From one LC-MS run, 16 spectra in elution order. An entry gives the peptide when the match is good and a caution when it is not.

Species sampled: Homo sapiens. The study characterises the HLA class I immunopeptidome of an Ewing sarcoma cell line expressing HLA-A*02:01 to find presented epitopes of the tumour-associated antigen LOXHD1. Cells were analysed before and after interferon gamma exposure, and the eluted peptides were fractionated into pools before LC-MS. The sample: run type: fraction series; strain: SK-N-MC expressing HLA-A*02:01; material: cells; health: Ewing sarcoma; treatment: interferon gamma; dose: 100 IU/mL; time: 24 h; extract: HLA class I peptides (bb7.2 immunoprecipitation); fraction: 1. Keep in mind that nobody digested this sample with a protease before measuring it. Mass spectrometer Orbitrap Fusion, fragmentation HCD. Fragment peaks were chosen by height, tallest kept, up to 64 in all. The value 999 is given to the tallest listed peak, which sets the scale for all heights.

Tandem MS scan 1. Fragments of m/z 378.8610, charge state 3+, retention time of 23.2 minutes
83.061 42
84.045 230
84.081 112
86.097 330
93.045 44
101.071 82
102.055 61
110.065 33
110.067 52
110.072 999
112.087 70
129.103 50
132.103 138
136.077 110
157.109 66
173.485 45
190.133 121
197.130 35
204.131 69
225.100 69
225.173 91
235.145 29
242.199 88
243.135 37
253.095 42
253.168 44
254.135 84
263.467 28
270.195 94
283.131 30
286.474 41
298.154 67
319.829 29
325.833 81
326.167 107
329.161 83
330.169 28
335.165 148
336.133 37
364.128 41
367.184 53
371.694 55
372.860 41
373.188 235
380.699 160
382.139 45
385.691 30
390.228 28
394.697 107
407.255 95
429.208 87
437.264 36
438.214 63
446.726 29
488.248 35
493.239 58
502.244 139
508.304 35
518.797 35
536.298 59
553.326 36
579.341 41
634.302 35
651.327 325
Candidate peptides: no reliable match

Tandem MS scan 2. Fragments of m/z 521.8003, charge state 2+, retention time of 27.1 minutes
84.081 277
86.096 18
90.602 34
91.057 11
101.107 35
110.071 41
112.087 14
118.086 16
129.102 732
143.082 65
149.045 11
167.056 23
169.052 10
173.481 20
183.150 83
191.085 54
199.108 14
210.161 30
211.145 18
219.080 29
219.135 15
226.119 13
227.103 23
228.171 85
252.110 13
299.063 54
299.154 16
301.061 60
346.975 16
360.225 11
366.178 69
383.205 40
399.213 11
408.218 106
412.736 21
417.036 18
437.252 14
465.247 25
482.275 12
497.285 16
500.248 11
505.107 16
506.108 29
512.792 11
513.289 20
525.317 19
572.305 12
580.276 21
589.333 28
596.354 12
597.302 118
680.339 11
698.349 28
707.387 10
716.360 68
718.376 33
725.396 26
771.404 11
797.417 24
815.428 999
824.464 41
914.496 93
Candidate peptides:
1. KVPEDRVTV - 99%
PTMs: none
Assigned peaks: {"84.081": "imm. K-NH3", "101.107": "a1+", "112.087": "imm. R-NH3", "118.086": "y1+", "199.108": "int PE-CO", "210.161": "b2-H2O+", "211.145": "b2-NH3+", "219.135": "y2+", "227.103": "int PE", "228.171": "b2+", "399.213": "y7-H2O++", "408.218": "y7++", "412.736": "b7++", "500.248": "int EDRV", "512.792": "parent-H2O++", "513.289": "parent-NH3++", "572.305": "y5-NH3+", "589.333": "y5+", "597.302": "int PEDRV", "698.349": "int PEDRVT", "707.387": "b6-H2O+", "718.376": "y6+", "725.396": "b6+", "797.417": "y7-H2O+", "815.428": "y7+", "824.464": "b7+", "914.496": "y8+"}

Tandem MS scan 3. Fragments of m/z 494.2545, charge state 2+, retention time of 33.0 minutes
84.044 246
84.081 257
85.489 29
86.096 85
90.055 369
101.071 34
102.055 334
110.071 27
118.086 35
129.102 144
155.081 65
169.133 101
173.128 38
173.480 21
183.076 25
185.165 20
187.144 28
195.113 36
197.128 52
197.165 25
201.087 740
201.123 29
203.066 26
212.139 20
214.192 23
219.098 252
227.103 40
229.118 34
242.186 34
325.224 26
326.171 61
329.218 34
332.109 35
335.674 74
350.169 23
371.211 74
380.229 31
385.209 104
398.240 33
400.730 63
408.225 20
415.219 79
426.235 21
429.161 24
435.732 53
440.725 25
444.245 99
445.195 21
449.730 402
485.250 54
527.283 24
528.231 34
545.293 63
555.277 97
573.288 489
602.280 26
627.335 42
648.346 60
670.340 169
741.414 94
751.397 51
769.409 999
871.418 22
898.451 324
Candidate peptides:
1. KLSDEPVEA - 95%
PTMs: none
Assigned peaks: {"84.044": "imm. E-H2O", "84.081": "imm. K-NH3", "86.096": "imm. L/I", "90.055": "y1+", "102.055": "imm. E", "169.133": "int PV-CO", "173.128": "int LS-CO", "197.128": "int PV", "201.087": "y2-H2O+", "201.123": "int LS", "203.066": "int SD", "214.192": "a2+", "219.098": "y2+", "227.103": "int EP", "229.118": "int VE", "242.186": "b2+", "326.171": "int EPV", "329.218": "b3+", "332.109": "int SDE", "335.674": "b6++", "385.209": "b7++", "415.219": "y4+", "426.235": "b4-H2O+", "429.161": "int SDEP", "440.725": "b8-H2O++", "444.245": "b4+", "445.195": "int LSDE", "449.730": "b8++", "485.250": "parent-H2O++", "545.293": "a5+", "555.277": "b5-H2O+", "573.288": "b5+", "670.340": "b6+", "741.414": "a7+", "751.397": "b7-H2O+", "769.409": "b7+", "898.451": "b8+"}

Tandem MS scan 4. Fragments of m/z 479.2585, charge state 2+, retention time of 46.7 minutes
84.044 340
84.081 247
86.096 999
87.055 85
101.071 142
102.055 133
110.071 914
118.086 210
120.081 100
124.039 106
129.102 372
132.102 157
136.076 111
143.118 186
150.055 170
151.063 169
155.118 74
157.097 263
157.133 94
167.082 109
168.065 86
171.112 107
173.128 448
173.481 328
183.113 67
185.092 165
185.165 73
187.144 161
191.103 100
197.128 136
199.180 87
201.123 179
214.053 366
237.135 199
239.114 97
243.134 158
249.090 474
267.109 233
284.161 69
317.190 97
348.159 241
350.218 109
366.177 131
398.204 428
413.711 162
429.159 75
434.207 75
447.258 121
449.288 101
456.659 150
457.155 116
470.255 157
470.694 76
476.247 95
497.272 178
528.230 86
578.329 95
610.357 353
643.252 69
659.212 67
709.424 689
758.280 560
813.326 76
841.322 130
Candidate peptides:
1. TM[+15.9949]VIVHEI - 90%
PTMs: oxidation on M2
Assigned peaks: {"84.044": "imm. E-H2O", "86.096": "imm. L/I", "102.055": "imm. E", "110.071": "imm. H", "132.102": "y1+", "185.092": "b2-CH4SO+", "243.134": "y2-H2O+", "249.090": "b2+", "284.161": "b3-CH4SO+", "348.159": "b3+", "350.218": "int IVH", "366.177": "int VHE", "398.204": "y3+", "413.711": "b7++", "447.258": "parent-CH4SO++", "449.288": "int VIVH", "470.255": "parent-H2O++", "497.272": "y4+", "610.357": "y5+", "709.424": "y6+"}

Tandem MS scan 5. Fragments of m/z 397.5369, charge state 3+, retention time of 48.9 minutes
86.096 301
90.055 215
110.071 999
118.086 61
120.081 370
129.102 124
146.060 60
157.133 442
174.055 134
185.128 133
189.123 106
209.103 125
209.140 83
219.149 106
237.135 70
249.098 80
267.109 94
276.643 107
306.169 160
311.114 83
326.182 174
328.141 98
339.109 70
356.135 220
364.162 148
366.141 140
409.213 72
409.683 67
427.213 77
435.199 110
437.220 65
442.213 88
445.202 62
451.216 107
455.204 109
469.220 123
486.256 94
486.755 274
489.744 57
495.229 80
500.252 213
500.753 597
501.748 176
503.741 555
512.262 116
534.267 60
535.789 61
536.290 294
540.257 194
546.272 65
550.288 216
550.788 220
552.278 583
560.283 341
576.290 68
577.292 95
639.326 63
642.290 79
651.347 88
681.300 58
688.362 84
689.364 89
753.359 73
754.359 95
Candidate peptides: no peptide assigned

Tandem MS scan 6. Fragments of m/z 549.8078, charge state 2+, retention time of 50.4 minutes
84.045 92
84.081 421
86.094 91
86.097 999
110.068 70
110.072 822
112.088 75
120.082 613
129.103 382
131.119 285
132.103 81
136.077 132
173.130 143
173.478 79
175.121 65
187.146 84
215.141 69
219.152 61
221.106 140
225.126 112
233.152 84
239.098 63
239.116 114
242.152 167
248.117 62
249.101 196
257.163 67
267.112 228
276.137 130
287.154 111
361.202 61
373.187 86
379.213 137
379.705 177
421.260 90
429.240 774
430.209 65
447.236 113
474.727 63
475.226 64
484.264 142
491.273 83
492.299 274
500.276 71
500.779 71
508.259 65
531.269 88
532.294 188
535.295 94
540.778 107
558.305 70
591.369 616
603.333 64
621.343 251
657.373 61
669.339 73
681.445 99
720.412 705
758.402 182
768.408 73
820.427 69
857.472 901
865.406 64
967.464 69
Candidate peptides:
1. LQHEGIFRV - 90%
PTMs: none
Assigned peaks: {"84.045": "imm. E-H2O", "86.097": "imm. L/I", "110.072": "imm. H", "112.088": "imm. R-NH3", "120.082": "imm. F", "225.126": "b2-NH3+", "239.116": "int HE-CO", "242.152": "b2+", "249.101": "int HE-H2O", "257.163": "y2-NH3+", "267.112": "int HE", "361.202": "b3-H2O+", "379.213": "b3+", "421.260": "y3+", "429.240": "y7++", "484.264": "y8-H2O++", "491.273": "b8++", "508.259": "b4+", "591.369": "y5+", "720.412": "y6+", "857.472": "y7+"}

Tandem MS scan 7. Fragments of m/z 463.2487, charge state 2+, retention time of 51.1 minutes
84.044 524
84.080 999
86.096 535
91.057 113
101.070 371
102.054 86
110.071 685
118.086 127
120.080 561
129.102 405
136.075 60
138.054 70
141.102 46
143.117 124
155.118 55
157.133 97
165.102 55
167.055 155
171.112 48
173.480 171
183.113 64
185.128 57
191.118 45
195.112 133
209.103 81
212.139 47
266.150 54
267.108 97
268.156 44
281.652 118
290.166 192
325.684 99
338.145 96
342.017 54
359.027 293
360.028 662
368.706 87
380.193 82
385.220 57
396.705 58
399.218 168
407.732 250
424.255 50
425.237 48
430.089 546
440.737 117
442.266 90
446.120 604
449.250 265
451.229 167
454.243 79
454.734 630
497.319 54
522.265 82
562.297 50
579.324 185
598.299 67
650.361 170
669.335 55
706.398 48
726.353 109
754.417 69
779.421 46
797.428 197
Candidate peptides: no peptide assigned

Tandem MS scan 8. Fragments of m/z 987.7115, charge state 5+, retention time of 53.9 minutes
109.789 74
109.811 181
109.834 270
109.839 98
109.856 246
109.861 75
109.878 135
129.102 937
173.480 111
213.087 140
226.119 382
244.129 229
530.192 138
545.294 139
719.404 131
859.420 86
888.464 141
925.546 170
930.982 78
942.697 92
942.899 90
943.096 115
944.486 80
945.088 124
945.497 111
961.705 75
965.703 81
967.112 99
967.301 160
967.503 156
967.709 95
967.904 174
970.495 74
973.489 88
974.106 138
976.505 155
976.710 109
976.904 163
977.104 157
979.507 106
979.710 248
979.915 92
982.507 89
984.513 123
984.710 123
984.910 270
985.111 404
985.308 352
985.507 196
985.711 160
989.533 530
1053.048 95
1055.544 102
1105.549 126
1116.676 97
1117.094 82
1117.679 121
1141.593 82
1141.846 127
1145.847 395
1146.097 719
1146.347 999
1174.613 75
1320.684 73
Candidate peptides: unassigned

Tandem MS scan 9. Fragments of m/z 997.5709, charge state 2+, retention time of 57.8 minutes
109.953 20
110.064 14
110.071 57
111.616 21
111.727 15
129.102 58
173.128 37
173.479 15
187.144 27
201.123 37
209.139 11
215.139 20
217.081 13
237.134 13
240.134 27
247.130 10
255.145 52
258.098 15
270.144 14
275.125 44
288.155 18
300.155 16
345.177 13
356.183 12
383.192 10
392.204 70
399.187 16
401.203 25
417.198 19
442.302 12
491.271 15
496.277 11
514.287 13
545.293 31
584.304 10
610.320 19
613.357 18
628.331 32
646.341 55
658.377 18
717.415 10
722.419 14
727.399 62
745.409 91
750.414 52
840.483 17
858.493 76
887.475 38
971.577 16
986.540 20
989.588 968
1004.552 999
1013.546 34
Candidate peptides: no reliable match

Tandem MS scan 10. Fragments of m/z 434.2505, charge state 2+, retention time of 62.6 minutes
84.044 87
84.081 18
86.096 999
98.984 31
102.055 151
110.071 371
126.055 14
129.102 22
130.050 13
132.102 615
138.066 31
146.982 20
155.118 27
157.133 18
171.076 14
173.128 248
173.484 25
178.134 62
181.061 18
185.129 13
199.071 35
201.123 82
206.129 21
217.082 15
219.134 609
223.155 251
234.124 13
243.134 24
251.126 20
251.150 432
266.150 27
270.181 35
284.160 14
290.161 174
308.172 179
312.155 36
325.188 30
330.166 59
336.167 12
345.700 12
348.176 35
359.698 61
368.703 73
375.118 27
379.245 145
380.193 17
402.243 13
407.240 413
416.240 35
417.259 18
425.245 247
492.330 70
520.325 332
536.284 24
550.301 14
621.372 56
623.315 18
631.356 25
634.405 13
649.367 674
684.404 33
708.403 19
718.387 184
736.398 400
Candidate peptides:
1. HLGVIESI - 90%
PTMs: none
Assigned peaks: {"84.044": "imm. E-H2O", "86.096": "imm. L/I", "102.055": "imm. E", "110.071": "imm. H", "132.102": "y1+", "199.071": "int ES-H2O", "201.123": "y2-H2O+", "217.082": "int ES", "219.134": "y2+", "223.155": "a2+", "243.134": "int IE", "251.150": "b2+", "270.181": "int LGV", "290.161": "b3-H2O+", "308.172": "b3+", "325.188": "b6++", "330.166": "y3-H2O+", "348.176": "y3+", "359.698": "b7-H2O++", "368.703": "b7++", "379.245": "a4+", "407.240": "b4+", "425.245": "parent-H2O++", "492.330": "a5+", "520.325": "b5+", "621.372": "a6+", "631.356": "b6-H2O+", "649.367": "b6+", "708.403": "a7+", "718.387": "b7-H2O+", "736.398": "b7+"}

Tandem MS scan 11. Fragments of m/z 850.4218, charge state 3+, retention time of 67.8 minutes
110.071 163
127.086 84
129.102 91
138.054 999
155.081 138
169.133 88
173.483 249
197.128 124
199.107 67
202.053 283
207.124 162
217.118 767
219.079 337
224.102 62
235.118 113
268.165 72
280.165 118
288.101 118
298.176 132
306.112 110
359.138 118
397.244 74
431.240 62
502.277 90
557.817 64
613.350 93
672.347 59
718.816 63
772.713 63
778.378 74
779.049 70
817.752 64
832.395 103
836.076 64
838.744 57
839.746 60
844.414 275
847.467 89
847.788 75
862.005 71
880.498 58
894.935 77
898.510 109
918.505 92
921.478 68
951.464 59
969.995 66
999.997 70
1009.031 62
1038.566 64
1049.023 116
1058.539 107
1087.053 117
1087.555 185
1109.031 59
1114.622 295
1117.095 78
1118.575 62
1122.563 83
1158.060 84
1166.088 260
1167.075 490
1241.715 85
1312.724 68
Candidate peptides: unassigned

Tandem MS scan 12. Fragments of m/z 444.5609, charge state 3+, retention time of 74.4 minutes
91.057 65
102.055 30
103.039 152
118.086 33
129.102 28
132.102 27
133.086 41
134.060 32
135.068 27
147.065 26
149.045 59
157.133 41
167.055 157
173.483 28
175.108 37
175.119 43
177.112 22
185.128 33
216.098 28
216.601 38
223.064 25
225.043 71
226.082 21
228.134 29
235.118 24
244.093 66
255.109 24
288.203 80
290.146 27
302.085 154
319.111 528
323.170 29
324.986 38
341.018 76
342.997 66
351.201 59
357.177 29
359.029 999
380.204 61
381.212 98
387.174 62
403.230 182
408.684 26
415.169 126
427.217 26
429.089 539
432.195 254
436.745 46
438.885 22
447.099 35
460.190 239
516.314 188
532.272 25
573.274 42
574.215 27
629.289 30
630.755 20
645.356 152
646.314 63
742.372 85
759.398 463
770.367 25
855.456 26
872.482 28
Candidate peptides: no peptide assigned

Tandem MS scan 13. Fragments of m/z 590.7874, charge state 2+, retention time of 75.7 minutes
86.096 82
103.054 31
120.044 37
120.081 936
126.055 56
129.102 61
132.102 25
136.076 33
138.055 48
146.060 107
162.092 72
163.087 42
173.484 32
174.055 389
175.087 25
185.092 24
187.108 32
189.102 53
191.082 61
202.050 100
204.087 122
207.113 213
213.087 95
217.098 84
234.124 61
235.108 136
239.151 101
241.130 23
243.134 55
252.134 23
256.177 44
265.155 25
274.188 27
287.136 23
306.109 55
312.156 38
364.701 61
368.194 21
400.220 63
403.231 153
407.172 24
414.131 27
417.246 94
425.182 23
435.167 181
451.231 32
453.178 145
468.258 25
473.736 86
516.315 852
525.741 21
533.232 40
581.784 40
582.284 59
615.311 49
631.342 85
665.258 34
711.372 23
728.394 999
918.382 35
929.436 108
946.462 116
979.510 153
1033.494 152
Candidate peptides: none found

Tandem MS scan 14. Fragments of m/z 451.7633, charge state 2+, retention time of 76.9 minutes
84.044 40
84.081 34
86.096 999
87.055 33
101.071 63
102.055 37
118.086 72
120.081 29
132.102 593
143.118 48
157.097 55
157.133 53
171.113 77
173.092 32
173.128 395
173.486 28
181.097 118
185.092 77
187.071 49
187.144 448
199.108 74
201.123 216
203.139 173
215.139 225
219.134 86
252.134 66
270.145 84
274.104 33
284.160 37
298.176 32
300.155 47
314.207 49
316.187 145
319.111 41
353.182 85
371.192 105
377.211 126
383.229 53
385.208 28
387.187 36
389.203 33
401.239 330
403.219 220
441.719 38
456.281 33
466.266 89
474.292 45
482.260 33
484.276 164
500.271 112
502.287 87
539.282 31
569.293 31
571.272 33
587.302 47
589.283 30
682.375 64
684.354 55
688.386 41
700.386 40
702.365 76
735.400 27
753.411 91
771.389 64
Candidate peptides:
1. TLSSIPTAL - 90%
PTMs: none
Assigned peaks: {"86.096": "imm. L/I", "132.102": "y1+", "171.113": "int PT-CO", "173.092": "int TA", "173.128": "int LS-CO", "181.097": "int PT-H2O", "187.144": "a2+", "199.108": "int PT", "201.123": "int LS", "203.139": "y2+", "215.139": "b2+", "252.134": "int PTA-H2O", "270.145": "int PTA", "284.160": "b3-H2O+", "298.176": "int SIP", "371.192": "b4-H2O+", "383.229": "y4-H2O+", "385.208": "int SSIP", "389.203": "b4+", "401.239": "y4+", "474.292": "a5+", "484.276": "b5-H2O+", "502.287": "b5+", "682.375": "b7-H2O+", "688.386": "y7+", "700.386": "b7+", "753.411": "b8-H2O+"}

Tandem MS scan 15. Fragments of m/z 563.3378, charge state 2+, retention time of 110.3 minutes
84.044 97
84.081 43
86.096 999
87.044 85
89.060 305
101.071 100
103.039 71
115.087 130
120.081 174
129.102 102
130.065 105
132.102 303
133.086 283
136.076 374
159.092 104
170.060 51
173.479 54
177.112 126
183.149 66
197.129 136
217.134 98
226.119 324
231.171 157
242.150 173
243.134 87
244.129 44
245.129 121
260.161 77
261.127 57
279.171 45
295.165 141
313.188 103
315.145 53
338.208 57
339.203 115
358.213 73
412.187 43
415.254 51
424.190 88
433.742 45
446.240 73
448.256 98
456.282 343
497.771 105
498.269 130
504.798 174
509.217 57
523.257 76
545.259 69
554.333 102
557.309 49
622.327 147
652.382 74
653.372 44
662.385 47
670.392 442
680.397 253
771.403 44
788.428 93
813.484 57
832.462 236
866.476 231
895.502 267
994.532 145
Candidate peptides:
1. QLAPFLPQLV - 80%
Assigned peaks: {"84.044": "imm. Q-NH3", "86.096": "imm. L/I", "101.071": "a1+", "120.081": "imm. F", "231.171": "y2+", "242.150": "b2+", "313.188": "b3+", "339.203": "int LPQ", "358.213": "int PFL", "456.282": "y4+", "554.333": "parent-H2O++", "557.309": "b5+", "652.382": "b6-H2O+", "653.372": "b6-NH3+", "670.392": "b6+", "813.484": "y7+", "895.502": "b8+"}

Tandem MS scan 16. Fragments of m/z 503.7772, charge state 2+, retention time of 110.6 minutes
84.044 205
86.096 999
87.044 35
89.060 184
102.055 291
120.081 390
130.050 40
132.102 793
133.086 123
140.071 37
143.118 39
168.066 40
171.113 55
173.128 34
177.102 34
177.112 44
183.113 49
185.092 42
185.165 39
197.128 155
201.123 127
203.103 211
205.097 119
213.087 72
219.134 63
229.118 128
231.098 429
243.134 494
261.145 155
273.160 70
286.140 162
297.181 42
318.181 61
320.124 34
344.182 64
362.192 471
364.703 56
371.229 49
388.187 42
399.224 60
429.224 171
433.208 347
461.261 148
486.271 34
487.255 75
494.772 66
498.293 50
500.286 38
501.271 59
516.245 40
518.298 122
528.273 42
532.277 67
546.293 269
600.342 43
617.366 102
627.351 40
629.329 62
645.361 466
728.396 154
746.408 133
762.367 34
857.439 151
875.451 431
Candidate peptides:
1. FGLDLVTEL - 98%
PTMs: none
Assigned peaks: {"84.044": "imm. E-H2O", "86.096": "imm. L/I", "102.055": "imm. E", "120.081": "imm. F", "132.102": "y1+", "143.118": "int GL-CO", "171.113": "int GL", "173.128": "int VT-CO", "177.102": "a2+", "183.113": "int VT-H2O", "201.123": "int VT", "203.103": "int TE-CO", "205.097": "b2+", "213.087": "int TE-H2O", "229.118": "int LD", "231.098": "int TE", "243.134": "y2-H2O+", "261.145": "y2+", "286.140": "int GLD", "318.181": "b3+", "344.182": "y3-H2O+", "362.192": "y3+", "399.224": "int GLDL", "433.208": "b4+", "461.261": "y4+", "494.772": "parent-H2O++", "518.298": "a5+", "546.293": "b5+", "617.366": "a6+", "627.351": "b6-H2O+", "645.361": "b6+", "728.396": "b7-H2O+", "746.408": "b7+", "857.439": "b8-H2O+", "875.451": "b8+"}